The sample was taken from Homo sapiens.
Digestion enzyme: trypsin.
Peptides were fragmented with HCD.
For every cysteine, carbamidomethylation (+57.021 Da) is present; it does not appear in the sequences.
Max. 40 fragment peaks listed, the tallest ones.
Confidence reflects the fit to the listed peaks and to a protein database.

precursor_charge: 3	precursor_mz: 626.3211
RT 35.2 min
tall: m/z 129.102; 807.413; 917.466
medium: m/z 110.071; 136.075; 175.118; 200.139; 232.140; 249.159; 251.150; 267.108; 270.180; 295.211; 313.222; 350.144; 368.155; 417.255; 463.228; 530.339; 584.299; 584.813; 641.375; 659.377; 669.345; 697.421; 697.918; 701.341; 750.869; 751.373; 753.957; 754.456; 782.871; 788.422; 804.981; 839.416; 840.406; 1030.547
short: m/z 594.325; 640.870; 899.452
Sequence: AKLYSM(ox)HLEEEINKR (0.99)
PTMs: oxidation on M6 | Molecular formula: C81H133N23O26S | Monoisotopic mass: 1875.9513 Da | Backbone bonds with an ion: 10 of 14 | Protein: Peptide chain release factor 1-like, mitochondrial (MTRF1L, Q9UGC7)
Peak assignments:
- imm(H), 110.071
- imm(Y), 136.075
- y1, 175.118
- b2, 200.139
- int HL, 251.150
- b3-H2O, 295.211
- b3, 313.222
- y3, 417.255
- y4, 530.339
- y5-H2O, 641.375
- y5, 659.377
- y11-CH4SO^2, 669.345
- y11^2, 701.341
- y12-CH4SO^2, 750.869
- y12-CH4SO^2 M+1, 751.373
- y12^2, 782.871
- y6, 788.422
- y13-CH4SO^2, 807.413
- y13^2, 839.416
- y7-H2O, 899.452
- y7, 917.466
- y8, 1030.547